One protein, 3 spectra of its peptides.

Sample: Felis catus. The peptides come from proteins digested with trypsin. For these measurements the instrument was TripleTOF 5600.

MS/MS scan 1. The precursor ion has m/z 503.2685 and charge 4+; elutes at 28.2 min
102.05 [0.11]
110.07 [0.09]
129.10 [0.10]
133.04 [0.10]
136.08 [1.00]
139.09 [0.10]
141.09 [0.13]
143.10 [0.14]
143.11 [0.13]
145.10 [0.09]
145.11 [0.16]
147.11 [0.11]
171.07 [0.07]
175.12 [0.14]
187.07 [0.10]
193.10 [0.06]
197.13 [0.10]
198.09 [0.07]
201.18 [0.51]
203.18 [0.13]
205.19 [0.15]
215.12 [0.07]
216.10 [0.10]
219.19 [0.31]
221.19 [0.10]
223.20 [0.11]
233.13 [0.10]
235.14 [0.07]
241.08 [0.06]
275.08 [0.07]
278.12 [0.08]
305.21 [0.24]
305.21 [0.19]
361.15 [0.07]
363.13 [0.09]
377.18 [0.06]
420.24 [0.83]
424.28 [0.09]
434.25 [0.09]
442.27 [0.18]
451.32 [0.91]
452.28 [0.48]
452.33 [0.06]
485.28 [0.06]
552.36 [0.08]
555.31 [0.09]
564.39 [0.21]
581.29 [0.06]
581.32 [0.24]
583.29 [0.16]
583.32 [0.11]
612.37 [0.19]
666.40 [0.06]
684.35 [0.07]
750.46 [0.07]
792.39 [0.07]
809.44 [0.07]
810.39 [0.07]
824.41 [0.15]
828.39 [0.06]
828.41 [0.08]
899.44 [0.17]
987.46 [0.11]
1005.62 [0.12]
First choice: [iTRAQ8plex]-DYTSGAM[Oxidation]LTGELK[iTRAQ8plex] (confidence 99%)
Fragment ions: E immonium 102.05; Y immonium 136.08; SGA-H2O internal 198.09; SGA internal 216.10; whole tag 305.21; SGAM[Oxidation] internal 363.13; b1 420.24; y1 451.32; a2 555.31; y2 564.39; b2 583.29; y8-NH3++ 583.32; b3 684.35; y4 750.46; b5-H2O 810.39; b5 828.41; b6 899.44

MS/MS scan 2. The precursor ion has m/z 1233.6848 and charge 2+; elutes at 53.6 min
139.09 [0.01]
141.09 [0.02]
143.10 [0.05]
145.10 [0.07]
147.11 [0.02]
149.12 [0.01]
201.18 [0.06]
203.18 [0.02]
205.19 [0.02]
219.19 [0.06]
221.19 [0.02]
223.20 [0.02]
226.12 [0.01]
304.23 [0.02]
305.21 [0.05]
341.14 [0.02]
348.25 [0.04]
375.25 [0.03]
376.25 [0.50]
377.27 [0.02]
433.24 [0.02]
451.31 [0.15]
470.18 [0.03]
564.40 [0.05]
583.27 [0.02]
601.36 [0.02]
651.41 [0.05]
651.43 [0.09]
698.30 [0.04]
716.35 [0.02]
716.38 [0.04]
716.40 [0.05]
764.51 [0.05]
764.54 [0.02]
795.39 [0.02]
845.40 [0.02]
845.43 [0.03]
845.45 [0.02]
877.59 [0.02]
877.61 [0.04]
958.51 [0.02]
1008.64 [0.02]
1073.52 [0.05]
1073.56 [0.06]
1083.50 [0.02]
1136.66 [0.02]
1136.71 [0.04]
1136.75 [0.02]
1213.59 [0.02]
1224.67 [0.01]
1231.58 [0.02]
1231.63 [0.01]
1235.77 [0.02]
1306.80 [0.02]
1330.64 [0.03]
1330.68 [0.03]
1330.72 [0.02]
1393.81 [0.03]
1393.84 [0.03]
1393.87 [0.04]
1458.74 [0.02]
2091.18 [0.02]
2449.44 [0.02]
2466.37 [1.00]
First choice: [iTRAQ8plex]-APQDEIDSAVQMLLSLK[iTRAQ8plex] (confidence 99%)
Fragment ions: whole tag 305.21; PQD internal 341.14; a1 348.25; b1 376.25; y1 451.31; PQDE internal 470.18; y2 564.40; PQDEI internal 583.27; b3 601.36; y3 651.43; PQDEID internal 698.30; b4 716.38; y4 764.51; b5 845.43; y5 877.61; b6 958.51; y6 1008.64; b7 1073.56; y7 1136.71; b9-H2O 1213.59; p-H2O++ 1224.67; b9 1231.63; y8 1235.77; y9 1306.80; b10 1330.68; y10 1393.84; b11 1458.74; p 2466.37

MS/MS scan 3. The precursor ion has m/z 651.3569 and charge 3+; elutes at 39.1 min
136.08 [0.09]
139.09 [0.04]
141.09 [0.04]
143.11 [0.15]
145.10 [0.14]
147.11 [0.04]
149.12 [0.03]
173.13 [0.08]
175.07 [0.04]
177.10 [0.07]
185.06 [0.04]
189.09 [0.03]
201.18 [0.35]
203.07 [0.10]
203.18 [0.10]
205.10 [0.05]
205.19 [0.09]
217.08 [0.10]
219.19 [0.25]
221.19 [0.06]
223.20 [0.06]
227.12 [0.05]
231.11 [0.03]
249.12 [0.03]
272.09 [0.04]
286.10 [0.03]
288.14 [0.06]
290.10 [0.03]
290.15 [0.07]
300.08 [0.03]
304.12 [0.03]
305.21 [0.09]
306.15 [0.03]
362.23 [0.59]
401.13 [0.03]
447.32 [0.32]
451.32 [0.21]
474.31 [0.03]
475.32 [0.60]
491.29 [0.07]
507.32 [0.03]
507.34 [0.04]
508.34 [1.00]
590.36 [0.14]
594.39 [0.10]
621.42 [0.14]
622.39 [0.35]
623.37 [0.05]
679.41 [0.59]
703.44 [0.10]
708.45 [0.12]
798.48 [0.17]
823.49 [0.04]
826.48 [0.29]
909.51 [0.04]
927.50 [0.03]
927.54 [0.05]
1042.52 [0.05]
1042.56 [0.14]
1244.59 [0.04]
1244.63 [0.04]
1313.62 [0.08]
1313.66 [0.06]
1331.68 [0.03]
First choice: [iTRAQ8plex]-GIFGFTDSDSIGK[iTRAQ8plex] (confidence 99%)
Fragment ions: DS-CO internal 175.07; FG-CO internal 177.10; DS-H2O internal 185.06; TD-CO internal 189.09; DS internal 203.07; FG internal 205.10; TD internal 217.08; FT-H2O internal 231.11; FT internal 249.12; SDS-H2O internal 272.09; TDS-H2O internal 286.10; GFT-H2O internal 288.14; SDS internal 290.10; TDS internal 304.12; GFT internal 306.15; b1 362.23; a2 447.32; y1 451.32; b2 475.32; y2 508.34; a3 594.39; y3 621.42; b3 622.39; b4 679.41; y4 708.45; a5 798.48; y5 823.49; b5 826.48; b6-H2O 909.51; b6 927.54; b7 1042.56; b9 1244.59; b10-H2O 1313.62; y10-NH3 1313.66

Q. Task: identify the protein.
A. Tryptophan--tRNA ligase, cytoplasmic (WARS1, A0ABI7XNA1).

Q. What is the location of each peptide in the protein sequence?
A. APQDEIDSAVQMLLSLK (36-52), GIFGFTDSDSIGK (270-282), DYTSGAMLTGELK (424-436).

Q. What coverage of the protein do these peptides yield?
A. In residues: 43 of 476, or 9%.